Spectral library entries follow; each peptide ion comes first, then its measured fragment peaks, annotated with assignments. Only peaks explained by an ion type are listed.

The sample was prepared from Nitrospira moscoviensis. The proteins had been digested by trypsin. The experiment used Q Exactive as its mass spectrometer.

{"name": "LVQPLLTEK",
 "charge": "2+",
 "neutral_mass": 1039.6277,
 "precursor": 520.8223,
 "mz": [72.082, 74.061, 84.045, 84.082, 86.097, 101.072, 102.056, 129.103, 130.087, 147.113, 183.150, 185.165, 197.129, 211.144, 213.160, 215.140, 226.119, 228.135, 231.098, 237.135, 258.145, 276.156, 324.229, 341.218, 377.204, 405.740, 425.278, 490.288, 554.318, 603.373, 700.425, 810.474, 811.460],
 "intensity": [36, 3, 18, 12, 100, 39, 3, 29, 5, 12, 7, 59, 2, 10, 17, 2, 2, 6, 2, 2, 5, 4, 5, 3, 17, 12, 3, 9, 2, 6, 22, 5, 11],
 "ann": ["imm(V)", "imm(T)", "imm(E-H2O)", "imm(K-NH3)", "imm(L/I)", "imm(Q)", "imm(E)", "y1-H2O", "y1-NH3", "y1", "int. PL-CO", "a2", "int. LT-H2O", "int. PL", "b2", "int. LT", "int. QP", "int. VQ", "int. TE", "y4-NH3++", "y2-H2O", "y2", "int. PLL", "b3", "y3", "y7-H2O++", "int. PLLT", "y4", "int. PLLTE", "y5", "y6", "y7-H2O", "y7-NH3"]}
Assignment confidence: 99%